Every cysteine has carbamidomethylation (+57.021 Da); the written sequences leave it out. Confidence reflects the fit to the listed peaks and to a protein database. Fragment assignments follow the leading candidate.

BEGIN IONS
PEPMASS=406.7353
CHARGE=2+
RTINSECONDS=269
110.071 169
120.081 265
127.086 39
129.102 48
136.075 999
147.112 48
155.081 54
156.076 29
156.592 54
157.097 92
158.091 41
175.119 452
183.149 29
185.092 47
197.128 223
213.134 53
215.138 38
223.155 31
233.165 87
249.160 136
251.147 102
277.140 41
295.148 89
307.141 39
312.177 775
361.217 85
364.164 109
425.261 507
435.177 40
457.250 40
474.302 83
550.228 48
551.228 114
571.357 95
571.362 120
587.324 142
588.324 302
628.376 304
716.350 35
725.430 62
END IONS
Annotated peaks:
m/z 175.12: y1
m/z 361.22: y3
m/z 474.30: y4
m/z 571.36: y5
m/z 628.38: y6
m/z 725.43: y7
m/z 185.09: b2
m/z 158.09: y1-NH3
m/z 157.10: a2
Rank 1: SPGPIVSR
How sure: 0.99
Theoretical neutral mass: 811.4552 Da | Intensity explained: 21% | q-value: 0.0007 | Order taken from the database: V6-S7

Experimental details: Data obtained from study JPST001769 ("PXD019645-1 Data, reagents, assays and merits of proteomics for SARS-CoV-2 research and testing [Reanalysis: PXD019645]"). Cleavage enzyme: trypsin. MS used: Orbitrap Fusion Lumos.